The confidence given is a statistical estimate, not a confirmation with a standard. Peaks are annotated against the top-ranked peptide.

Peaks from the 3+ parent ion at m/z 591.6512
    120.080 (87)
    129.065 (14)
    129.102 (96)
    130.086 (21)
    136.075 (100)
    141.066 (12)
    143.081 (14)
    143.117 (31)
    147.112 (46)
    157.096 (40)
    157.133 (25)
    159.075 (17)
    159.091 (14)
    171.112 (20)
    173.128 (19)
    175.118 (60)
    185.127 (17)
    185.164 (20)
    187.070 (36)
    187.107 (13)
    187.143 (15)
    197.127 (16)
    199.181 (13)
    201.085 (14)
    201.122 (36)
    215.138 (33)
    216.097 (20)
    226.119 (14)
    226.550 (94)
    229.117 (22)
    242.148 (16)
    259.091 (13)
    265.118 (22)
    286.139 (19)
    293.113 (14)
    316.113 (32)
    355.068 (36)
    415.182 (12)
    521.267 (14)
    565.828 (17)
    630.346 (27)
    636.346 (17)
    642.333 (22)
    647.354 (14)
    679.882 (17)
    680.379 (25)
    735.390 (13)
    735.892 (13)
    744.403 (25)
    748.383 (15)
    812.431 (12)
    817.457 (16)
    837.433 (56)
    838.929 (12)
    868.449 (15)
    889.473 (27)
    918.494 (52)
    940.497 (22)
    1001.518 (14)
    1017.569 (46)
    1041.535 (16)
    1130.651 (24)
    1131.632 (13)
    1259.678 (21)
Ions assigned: 147.11 [y1 +K], 748.38 [y6], 918.49 [y8 +GI], 1017.57 [y9 +V], 1130.65 [y10 +I], 565.83 [y10 2+], 1259.68 [y11 +E], 630.35 [y11 2+], 679.88 [y12 2+ +V], 744.40 [y13 2+ +E], 837.43 [y15 2+ +GE], 157.10 [b2 +VG], 286.14 [b3 +E], 415.18 [b4 +E], 130.09 [y1-NH3], 735.39 [y13-H2O 2+], 735.89 [y13-NH3 2+], 129.10 [a2], 316.11 [int. GEE], 680.38 [y12 2+ isotope]
Best hit: VGEEVEIVGIRETSQK (prob. 99%)
PTMs: none; Formula: C75H129N21O28; Calculated monoisotopic mass: 1771.9316 Da; Error: +0.1 ppm; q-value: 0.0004; Neutral mass: 1771.932 Da; Residues the ladder does not order: G9-I10, R11-Q15

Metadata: Sample conditions: material: tomb wall material. Protease used: trypsin. Mass spectrometer used: Orbitrap Exploris 480.